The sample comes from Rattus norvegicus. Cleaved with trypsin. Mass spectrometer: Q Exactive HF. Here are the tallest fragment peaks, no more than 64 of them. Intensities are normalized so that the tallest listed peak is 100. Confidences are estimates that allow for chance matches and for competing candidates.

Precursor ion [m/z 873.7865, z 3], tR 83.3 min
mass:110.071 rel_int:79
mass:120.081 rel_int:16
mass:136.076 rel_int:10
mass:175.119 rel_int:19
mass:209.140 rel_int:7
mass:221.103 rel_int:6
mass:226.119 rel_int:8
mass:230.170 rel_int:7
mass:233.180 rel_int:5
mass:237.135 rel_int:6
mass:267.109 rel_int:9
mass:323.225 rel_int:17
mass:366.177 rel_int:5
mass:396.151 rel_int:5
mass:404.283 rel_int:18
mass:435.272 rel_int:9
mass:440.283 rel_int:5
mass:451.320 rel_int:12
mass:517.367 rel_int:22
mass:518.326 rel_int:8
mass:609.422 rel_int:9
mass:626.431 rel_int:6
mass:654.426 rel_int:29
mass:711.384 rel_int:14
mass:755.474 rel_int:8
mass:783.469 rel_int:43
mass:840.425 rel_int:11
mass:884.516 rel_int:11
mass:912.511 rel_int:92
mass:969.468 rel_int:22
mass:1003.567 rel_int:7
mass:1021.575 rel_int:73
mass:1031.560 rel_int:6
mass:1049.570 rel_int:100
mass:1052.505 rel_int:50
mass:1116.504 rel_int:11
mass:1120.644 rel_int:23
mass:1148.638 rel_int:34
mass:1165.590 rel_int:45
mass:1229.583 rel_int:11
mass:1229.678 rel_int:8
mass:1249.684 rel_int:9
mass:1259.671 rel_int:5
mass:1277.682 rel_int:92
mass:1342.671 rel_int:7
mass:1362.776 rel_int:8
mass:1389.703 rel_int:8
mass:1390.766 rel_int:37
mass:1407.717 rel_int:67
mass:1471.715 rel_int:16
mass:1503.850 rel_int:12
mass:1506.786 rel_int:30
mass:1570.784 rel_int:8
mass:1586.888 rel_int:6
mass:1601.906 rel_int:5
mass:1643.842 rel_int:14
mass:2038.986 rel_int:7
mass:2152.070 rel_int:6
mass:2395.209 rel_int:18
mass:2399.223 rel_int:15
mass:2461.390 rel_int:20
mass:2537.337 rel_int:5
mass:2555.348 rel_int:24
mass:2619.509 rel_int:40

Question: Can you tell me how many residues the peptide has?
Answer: 18 residues long.

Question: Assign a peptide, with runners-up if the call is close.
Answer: (tmtpro)-VLHEEHVELLM(ox)EEFEFLR [near certain]

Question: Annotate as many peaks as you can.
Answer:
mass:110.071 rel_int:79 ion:H immonium
mass:120.081 rel_int:16 ion:F immonium
mass:136.076 rel_int:10 ion:?
mass:175.119 rel_int:19 ion:y1
mass:209.140 rel_int:7 ion:internal-HV-CO
mass:221.103 rel_int:6 ion:?
mass:226.119 rel_int:8 ion:?
mass:230.170 rel_int:7 ion:?
mass:233.180 rel_int:5 ion:?
mass:237.135 rel_int:6 ion:internal-HV
mass:267.109 rel_int:9 ion:internal-HE
mass:323.225 rel_int:17 ion:?
mass:366.177 rel_int:5 ion:internal-EHV
mass:396.151 rel_int:5 ion:internal-HEE
mass:404.283 rel_int:18 ion:b1
mass:435.272 rel_int:9 ion:y3
mass:440.283 rel_int:5 ion:?
mass:451.320 rel_int:12 ion:?
mass:517.367 rel_int:22 ion:b2
mass:518.326 rel_int:8 ion:?
mass:609.422 rel_int:9 ion:?
mass:626.431 rel_int:6 ion:a3
mass:654.426 rel_int:29 ion:b3
mass:711.384 rel_int:14 ion:y5
mass:755.474 rel_int:8 ion:a4
mass:783.469 rel_int:43 ion:b4
mass:840.425 rel_int:11 ion:y6
mass:884.516 rel_int:11 ion:a5
mass:912.511 rel_int:92 ion:b5
mass:969.468 rel_int:22 ion:y7
mass:1003.567 rel_int:7 ion:?
mass:1021.575 rel_int:73 ion:a6
mass:1031.560 rel_int:6 ion:b6-H2O
mass:1049.570 rel_int:100 ion:b6
mass:1052.505 rel_int:50 ion:y8-CH4SO
mass:1116.504 rel_int:11 ion:y8
mass:1120.644 rel_int:23 ion:a7
mass:1148.638 rel_int:34 ion:b7
mass:1165.590 rel_int:45 ion:y9-CH4SO
mass:1229.583 rel_int:11 ion:y9
mass:1229.678 rel_int:8 ion:?
mass:1249.684 rel_int:9 ion:a8
mass:1259.671 rel_int:5 ion:b8-H2O
mass:1277.682 rel_int:92 ion:b8
mass:1342.671 rel_int:7 ion:y10
mass:1362.776 rel_int:8 ion:a9
mass:1389.703 rel_int:8 ion:?
mass:1390.766 rel_int:37 ion:b9
mass:1407.717 rel_int:67 ion:y11-CH4SO
mass:1471.715 rel_int:16 ion:y11
mass:1503.850 rel_int:12 ion:b10
mass:1506.786 rel_int:30 ion:y12-CH4SO
mass:1570.784 rel_int:8 ion:y12
mass:1586.888 rel_int:6 ion:b11-CH4SO
mass:1601.906 rel_int:5 ion:?
mass:1643.842 rel_int:14 ion:y13-CH4SO
mass:2038.986 rel_int:7 ion:y16-CH4SO
mass:2152.070 rel_int:6 ion:y17-CH4SO
mass:2395.209 rel_int:18 ion:?
mass:2399.223 rel_int:15 ion:?
mass:2461.390 rel_int:20 ion:?
mass:2537.337 rel_int:5 ion:?
mass:2555.348 rel_int:24 ion:?
mass:2619.509 rel_int:40 ion:?

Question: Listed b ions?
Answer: b1, b2, b3, b4, b5, b6, b7, b8, b9 and b10.

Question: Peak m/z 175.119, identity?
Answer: That's y1 at m/z 175.119, in other words the last residue (R), charge 1+.